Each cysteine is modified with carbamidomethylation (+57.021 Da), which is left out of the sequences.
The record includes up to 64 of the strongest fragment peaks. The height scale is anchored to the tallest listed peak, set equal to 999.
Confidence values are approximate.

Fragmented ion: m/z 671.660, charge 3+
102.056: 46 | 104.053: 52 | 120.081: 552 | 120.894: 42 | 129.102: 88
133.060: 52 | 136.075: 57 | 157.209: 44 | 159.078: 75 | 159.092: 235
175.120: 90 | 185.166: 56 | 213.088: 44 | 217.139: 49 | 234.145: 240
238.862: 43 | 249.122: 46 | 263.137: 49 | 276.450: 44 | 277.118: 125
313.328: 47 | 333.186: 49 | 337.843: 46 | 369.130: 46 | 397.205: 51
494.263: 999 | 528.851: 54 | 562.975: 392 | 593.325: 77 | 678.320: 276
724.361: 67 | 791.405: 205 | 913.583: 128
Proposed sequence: SAIWNGPMGVFEMVPYSK - 90%
Formula: C93H137N21O25S2 | Matched intensity: 61% | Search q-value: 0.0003 | Neutral mass: 2011.958 Da
Fragment annotation:
| m/z | ion |
|---|---|
| 234.145 | y2 |
| 397.205 | y3 |
| 494.263 | y4 |
| 593.325 | y5 |
| 724.361 | y6 |
| 159.078 | b2 |
| 129.102 | y1-H2O |
| 249.122 | internal-FE-CO |
| 277.118 | internal-FE |
| 102.056 | imm(E) |
| 104.053 | imm(M) |
| 120.081 | imm(F) |
| 136.075 | imm(Y) |
| 159.092 | imm(W) |

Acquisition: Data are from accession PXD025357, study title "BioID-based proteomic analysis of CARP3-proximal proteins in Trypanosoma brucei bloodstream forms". The sample was prepared from Trypanosoma brucei. Sample conditions: material: cells; time: bloodstream form. The enzyme used for digestion was trypsin. The peptides were measured on Q Exactive. Fragment peaks have been charge-reduced to 1+ wherever their charge could be determined.